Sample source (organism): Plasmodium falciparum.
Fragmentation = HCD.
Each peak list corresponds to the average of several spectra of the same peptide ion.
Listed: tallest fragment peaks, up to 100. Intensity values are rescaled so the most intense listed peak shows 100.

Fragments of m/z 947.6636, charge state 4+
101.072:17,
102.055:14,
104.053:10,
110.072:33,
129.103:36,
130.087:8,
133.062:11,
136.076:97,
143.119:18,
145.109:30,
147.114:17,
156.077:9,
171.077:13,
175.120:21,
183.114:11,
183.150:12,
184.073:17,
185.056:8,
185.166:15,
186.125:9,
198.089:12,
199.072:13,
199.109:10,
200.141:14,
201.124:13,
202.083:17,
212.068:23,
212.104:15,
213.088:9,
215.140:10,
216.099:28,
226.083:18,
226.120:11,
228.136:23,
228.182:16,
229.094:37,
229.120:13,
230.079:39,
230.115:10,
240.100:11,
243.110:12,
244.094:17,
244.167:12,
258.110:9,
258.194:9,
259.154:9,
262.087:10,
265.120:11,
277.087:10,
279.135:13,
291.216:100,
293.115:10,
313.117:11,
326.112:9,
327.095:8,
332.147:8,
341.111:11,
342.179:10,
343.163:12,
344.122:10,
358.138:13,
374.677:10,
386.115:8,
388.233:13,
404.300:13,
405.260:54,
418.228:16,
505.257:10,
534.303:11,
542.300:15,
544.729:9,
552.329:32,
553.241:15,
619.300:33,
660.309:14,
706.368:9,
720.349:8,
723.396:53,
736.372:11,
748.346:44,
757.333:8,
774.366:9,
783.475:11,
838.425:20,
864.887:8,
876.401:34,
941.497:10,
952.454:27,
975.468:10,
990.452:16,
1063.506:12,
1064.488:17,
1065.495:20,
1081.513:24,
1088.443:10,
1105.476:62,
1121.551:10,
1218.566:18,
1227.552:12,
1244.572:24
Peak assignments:
m/z 101.072: Imm-Q
m/z 102.055: Imm-E
m/z 104.053: Imm-M
m/z 136.076: Imm-Y
m/z 145.109: intact tag
m/z 184.073: internal SN-H2O
m/z 198.089: internal TN-H2O
m/z 201.124: internal DI-CO
m/z 202.083: internal SN
m/z 215.140: internal IT
m/z 216.099: internal TN
m/z 226.083: internal NE-H2O
m/z 229.094: internal NN
m/z 229.120: internal DI
m/z 230.079: internal ND
m/z 230.115: internal EQ-CO
m/z 240.100: internal EQ-H2O
m/z 243.110: internal QN
m/z 244.094: internal NE
m/z 258.110: internal EQ
m/z 258.194: b1
m/z 262.087: internal NM(ox)
m/z 265.120: internal TY
m/z 277.087: internal M(ox)E
m/z 291.216: y1
m/z 293.115: internal YE
m/z 343.163: internal NDI
m/z 358.138: internal QND
m/z 388.233: y2-NH3
m/z 405.260: y2
m/z 418.228: b2
m/z 505.257: b3
m/z 552.329: y3
m/z 553.241: internal M(ox)ELY
m/z 619.300: b4
m/z 706.368: y5-NH3
m/z 720.349: a5
m/z 723.396: y5
m/z 748.346: b5
m/z 838.425: y6
m/z 876.401: b6
m/z 952.454: y7
m/z 990.452: b7
m/z 1063.506: y8-H2O
m/z 1064.488: y8-NH3
m/z 1065.495: y8-NH3 13C
m/z 1081.513: y8
m/z 1088.443: b8-NH3
m/z 1105.476: b8
m/z 1218.566: b9
m/z 1227.552: y9-NH3
m/z 1244.572: y9
Putative peptide: (itraq4)-IC(cam)SNEQNDITNNNTYDNM(ox)ELYENDGNFNK(itraq4) - confident, 99%
Modifications: an iTRAQ 4-plex tag on the N-terminus, carbamidomethylation on C2, oxidation on M18 and an iTRAQ 4-plex tag on K29
Calculated monoisotopic mass: 3786.6253 Da
Explained intensity: 66%
Order not shown by the fragments: T10-L20, G25-N26